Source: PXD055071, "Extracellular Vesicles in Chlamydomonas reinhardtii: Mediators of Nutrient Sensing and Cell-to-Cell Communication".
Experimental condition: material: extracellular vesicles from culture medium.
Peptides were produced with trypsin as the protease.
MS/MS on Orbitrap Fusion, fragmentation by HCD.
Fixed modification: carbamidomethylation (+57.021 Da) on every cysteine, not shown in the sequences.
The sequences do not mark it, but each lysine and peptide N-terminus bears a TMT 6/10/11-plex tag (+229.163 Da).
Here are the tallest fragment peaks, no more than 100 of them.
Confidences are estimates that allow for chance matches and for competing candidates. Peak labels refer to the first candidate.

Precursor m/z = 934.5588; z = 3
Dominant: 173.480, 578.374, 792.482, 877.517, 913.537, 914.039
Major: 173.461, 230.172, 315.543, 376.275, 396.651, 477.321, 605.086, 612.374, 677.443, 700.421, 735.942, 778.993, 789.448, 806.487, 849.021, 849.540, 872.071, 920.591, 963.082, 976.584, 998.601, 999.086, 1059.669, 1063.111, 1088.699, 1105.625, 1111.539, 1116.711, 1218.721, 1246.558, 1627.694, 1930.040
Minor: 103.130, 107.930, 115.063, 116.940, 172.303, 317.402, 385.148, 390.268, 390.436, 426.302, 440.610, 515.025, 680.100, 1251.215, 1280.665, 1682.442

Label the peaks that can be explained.
376.275 y1+, 477.321 y2+, 578.374 y3+, 677.443 y4+, 806.487 y5+, 877.517 y6+, 976.584 y7+, 1105.625 y8+, 1218.721 y9+, 920.591 b7+, 1116.711 b9+, 700.421 b12++, 735.942 b13++, 792.482 b14++, 849.021 b15++, 913.537 b16++, 963.082 b17++, 998.601 b18++, 1063.111 b19++, 789.448 y5-NH3+, 230.172 intact tag, 914.039 b16++ isotope

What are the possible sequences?
RAPAPVVPVPADALLEVAEVTTK
Estimated confidence: confident

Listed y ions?
y1, y2, y3, y4, y5, y6, y7, y8 and y9.

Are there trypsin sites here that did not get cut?
Total missed: 1 (after R1).